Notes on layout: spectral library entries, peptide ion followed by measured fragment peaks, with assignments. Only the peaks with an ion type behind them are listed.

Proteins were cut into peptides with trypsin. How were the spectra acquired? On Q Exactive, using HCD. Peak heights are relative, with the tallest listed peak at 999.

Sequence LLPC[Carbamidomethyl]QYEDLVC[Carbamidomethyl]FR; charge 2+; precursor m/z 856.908
101.071 263 Imm-Q
120.081 434 Imm-F
136.076 328 Imm-Y
175.119 226 y(1)
199.180 301 a(2)
227.176 123 b(2)
386.150 251 int PC[Carbamidomethyl]Q
482.221 185 y(3)
581.294 157 y(4)
694.376 214 y(5)
695.302 95 y(10)++
735.324 131 y(11)-NH3++
743.827 999 y(11)++
809.399 189 y(6)
938.438 305 y(7)
1101.502 360 y(8)
1229.559 342 y(9)
1389.591 187 y(10)
1486.668 273 y(11)
Estimated probability: 99%

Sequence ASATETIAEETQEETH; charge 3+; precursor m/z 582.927
101.072 186 Imm-Q
102.056 971 Imm-E
110.072 459 Imm-H
131.082 461 a(2)
141.066 193 b(2)-H2O
155.082 141 int AT-H2O
156.077 999 y(1)
159.077 519 b(2)
173.093 449 int AT
185.129 142 int IA
187.144 347 int TI-CO
201.087 580 int AE
203.103 347 int TE-CO
212.103 451 b(3)-H2O
213.087 350 int TE-H2O
215.140 172 int TI
230.114 283 b(3)
231.098 448 int TE
239.115 175 y(2)-H2O
241.082 280 int EE-H2O
257.125 715 y(2)
259.092 217 int EE
314.134 285 int TET-H2O
331.164 193 b(4)
332.144 168 int TET
368.157 238 y(3)-H2O
386.168 437 y(3)
442.193 154 b(5)-H2O
488.202 138 int EETQ
497.198 342 y(4)-H2O
515.210 750 y(4)
543.241 482 b(6)-H2O
561.253 283 b(6)
625.259 257 y(5)-H2O
626.243 595 y(5)-NH3
643.268 363 y(5)
656.326 347 b(7)-H2O
727.367 167 b(8)-H2O
744.316 939 y(6)
855.348 291 y(7)-H2O
873.360 500 y(7)
984.398 288 y(8)-H2O
1002.402 372 y(8)
1055.432 297 y(9)-H2O
1073.445 550 y(9)
Estimated probability: 99%